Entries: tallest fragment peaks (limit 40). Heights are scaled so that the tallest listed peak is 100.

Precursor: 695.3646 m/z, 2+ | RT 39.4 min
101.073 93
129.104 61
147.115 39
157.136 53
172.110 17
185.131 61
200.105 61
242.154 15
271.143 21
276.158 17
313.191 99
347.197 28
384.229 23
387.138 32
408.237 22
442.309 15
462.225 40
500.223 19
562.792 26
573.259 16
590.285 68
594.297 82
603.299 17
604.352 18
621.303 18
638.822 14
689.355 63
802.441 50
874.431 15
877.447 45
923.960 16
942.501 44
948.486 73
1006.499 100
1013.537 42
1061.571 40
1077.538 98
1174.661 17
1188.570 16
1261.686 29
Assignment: IAQAGM[Oxidation]LVQDAEK (secure, 99%)
Mods: oxidation on M6
Elemental formula: C58H100N16O21S
Calculated monoisotopic mass: 1388.6970 Da
Precursor mass error: +12.7 ppm
Bond coverage: 11 of 12
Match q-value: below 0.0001
Residues whose order the peaks leave open: G5-M6
Interpreted peaks:
y1 147.115
y2 276.158
y3 347.197
y4 462.225
y5 590.285
y6 689.355
y7 802.441
y9 1006.499
y10 1077.538
y11 2+ 603.299
y12 2+ 638.822
b2 185.131
b3 313.191
b4 384.229
y1-H2O 129.104
y5-NH3 573.259
y9-CH4SO 942.501
y10-CH4SO 1013.537
y11-NH3 1188.570
y11-H2O 2+ 594.297
a2 157.136
int AQ-CO 172.110
int AQ 200.105
int AQA 271.143
immonium Q 101.073
Likely also present: KSIIASADQSLTR/2 at m/z 695.40, with b4 442.309, y5 604.352, y8 877.447, y9 948.486, y10 1061.571, y11 1174.661, y12 1261.686

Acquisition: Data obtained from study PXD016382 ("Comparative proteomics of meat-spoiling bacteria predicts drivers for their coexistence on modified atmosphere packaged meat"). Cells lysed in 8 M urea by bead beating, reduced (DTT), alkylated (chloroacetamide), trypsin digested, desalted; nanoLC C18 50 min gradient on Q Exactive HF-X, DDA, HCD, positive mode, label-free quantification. Recorded for this sample: material: bacterial cells; medium: meat simulation medium; time: exponential growth phase. The proteins were cleaved with trypsin. Peptides were fragmented with HCD and the spectra were recorded on Q Exactive HF-X.